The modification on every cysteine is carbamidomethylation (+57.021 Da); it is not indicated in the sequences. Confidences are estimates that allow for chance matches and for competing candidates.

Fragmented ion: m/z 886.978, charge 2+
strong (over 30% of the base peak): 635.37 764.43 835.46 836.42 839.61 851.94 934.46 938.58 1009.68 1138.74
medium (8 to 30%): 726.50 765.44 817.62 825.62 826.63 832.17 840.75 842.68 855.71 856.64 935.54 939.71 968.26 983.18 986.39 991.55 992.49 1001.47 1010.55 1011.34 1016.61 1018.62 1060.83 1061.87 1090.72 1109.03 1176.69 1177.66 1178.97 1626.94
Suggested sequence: AIGIIEELVAEGCSAIK [very high]
Modifications: only the fixed ones
Formula: C77H133N19O26S
Monoisotopic mass: 1771.9390 Da
Share of listed intensity explained: 67%
Source protein: Paraflagellar rod protein PR40 (O81156)
Residues: 134-150
Measured neutral mass: 1771.941 Da
Order taken from the database: I2-E6, G12-I16
Interpreted peaks: 635.37: y6, 726.50: b7, 764.43: y7, 765.44: y7 isotope, 835.46: y8, 836.42: y8 isotope, 839.61: b8, 840.75: b8 isotope, 842.68: y16-18(2+), 851.94: y16(2+), 934.46: y9, 935.54: y9 isotope, 938.58: b9, 939.71: b9 isotope, 991.55: b10-18, 992.49: b10-18 isotope, 1009.68: b10, 1010.55: b10 isotope, 1138.74: b11, 1176.69: y11, 1177.66: b12-18, 1626.94: b16

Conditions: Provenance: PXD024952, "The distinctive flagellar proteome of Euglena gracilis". The sample comes from Euglena gracilis. Recorded for this sample: strain: Z1; medium: Hutner's medium; material: flagellar fraction. Enzyme: trypsin. Spectra were recorded on LTQ Orbitrap Velos using CID fragmentation. Fragment m/z values are accurate only to about 0.5.